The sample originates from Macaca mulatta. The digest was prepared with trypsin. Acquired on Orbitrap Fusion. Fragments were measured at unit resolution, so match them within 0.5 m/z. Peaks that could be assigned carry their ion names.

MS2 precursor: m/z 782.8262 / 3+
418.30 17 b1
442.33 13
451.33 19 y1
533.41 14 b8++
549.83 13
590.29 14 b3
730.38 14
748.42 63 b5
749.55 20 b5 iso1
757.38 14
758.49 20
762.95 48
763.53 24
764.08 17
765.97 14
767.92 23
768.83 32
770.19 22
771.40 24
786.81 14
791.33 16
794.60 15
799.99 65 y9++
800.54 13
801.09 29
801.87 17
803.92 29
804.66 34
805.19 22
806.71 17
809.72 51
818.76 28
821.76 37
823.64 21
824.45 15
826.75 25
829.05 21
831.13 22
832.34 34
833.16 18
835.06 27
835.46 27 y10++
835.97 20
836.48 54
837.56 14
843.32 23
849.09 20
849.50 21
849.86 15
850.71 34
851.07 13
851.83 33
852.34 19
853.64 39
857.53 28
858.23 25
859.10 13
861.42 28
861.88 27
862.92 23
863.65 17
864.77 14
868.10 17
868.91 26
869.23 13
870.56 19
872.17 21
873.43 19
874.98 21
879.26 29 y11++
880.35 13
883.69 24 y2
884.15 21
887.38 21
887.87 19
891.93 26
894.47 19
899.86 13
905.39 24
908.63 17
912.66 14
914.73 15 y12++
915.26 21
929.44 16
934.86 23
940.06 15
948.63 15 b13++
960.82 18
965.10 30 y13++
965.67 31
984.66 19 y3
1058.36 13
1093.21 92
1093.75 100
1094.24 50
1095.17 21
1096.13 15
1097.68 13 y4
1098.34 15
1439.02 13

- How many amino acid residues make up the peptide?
  It has 14 residues.

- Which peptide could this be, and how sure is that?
  (+304.21)-LTASAPGYLAITK(+304.21)K(+304.21) [99%]